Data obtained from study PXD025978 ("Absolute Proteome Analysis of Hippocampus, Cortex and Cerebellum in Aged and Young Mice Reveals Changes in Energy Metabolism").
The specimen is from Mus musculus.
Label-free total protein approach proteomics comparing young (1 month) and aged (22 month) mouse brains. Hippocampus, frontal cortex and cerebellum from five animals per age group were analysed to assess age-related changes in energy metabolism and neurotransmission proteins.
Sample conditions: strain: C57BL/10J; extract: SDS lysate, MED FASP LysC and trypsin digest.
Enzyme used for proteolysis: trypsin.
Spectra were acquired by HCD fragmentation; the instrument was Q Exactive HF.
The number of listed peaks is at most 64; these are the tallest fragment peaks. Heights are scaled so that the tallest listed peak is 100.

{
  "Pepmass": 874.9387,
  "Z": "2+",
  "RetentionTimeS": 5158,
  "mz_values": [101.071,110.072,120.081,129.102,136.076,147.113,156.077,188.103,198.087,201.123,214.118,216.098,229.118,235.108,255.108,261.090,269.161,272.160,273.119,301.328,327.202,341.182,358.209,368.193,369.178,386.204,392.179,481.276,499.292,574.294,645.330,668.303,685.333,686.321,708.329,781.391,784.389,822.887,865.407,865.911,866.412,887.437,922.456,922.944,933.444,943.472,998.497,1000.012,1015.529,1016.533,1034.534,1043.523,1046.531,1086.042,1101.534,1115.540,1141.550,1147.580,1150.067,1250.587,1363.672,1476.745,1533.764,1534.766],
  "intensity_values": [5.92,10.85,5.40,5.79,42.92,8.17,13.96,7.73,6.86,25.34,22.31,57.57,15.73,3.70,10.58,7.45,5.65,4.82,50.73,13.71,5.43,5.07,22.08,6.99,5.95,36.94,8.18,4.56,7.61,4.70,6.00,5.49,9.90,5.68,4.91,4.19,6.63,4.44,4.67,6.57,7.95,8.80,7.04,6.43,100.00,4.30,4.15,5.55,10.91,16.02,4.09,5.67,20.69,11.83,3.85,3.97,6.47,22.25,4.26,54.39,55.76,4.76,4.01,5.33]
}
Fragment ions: 188.103: a2; 198.087: b2-H2O; 201.123: VE-CO internal; 216.098: b2; 229.118: VE internal; 255.108: b3-H2O; 261.090: y2-H2O; 272.160: TGI internal; 273.119: b3; 358.209: a4; 368.193: b4-H2O; 369.178: b4-NH3; 386.204: b4; 481.276: b5-H2O; 499.292: b5; 574.294: y11^2+; 685.333: b7-H2O; 686.321: b7-NH3; 708.329: y6; 933.444: y9; 1046.531: y10; 1147.580: y11; 1250.587: y12; 1363.672: y13; 1476.745: y14; 1533.764: y15; 1534.766: y15 M+1
Assignment: NTGIICTIGPASRSVEM [99%]
Modified residues: none
Calculated mass: 1747.8597 Da
Precursor mass error: +1.8 ppm
Bonds covered: 8 of 16
Measured neutral mass: 1747.863 Da
Specificity: one end was not made by the enzyme